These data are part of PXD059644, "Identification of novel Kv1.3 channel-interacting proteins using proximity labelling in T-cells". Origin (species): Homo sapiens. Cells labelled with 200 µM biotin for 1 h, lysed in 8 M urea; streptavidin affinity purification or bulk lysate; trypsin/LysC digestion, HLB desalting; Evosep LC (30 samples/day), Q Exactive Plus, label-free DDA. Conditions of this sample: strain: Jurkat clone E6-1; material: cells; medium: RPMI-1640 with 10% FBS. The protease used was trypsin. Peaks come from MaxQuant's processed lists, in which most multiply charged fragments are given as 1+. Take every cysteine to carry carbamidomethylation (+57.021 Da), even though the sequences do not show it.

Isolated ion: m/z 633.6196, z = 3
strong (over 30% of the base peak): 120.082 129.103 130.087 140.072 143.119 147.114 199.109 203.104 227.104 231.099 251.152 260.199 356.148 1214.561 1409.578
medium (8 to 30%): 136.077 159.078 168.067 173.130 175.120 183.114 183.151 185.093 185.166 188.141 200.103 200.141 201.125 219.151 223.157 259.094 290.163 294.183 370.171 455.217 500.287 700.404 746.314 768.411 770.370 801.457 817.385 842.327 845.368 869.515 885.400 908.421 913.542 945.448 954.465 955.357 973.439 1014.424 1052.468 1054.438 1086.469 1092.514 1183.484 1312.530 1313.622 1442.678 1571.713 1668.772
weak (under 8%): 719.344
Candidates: unidentified
Observed mass: 1897.837 Da